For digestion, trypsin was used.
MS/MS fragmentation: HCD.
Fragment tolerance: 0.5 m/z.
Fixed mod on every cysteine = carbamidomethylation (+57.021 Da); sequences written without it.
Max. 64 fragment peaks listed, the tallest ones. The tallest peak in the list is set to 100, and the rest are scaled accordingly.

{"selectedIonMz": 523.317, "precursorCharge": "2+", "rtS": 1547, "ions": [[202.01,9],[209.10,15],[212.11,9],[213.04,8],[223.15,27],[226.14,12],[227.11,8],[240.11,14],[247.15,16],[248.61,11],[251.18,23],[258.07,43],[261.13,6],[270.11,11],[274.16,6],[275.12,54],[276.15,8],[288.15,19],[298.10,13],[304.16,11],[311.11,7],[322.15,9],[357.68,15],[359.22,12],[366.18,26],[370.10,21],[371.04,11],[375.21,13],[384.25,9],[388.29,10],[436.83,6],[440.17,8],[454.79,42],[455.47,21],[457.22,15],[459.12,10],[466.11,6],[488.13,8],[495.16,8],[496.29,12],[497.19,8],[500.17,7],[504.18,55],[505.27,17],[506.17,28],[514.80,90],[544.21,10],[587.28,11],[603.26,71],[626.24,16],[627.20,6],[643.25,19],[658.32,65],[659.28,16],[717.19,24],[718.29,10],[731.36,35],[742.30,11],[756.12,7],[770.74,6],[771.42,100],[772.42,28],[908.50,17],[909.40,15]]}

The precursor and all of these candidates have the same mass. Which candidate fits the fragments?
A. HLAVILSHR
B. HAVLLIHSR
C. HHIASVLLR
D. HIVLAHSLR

HHIASVLLR, option C.

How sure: 99%
Interpreted peaks: {"247.15": "a2", "270.11": "y2-H2O", "275.12": "b2", "288.15": "y2", "370.10": "b3-H2O", "384.25": "y3-NH3", "388.29": "b3", "454.79": "y8²⁺", "459.12": "b4", "500.17": "y4", "514.80": "precursor-H2O²⁺", "587.28": "y5", "658.32": "y6", "659.28": "y6 M+1", "771.42": "y7", "772.42": "y7 M+1", "908.50": "y8"}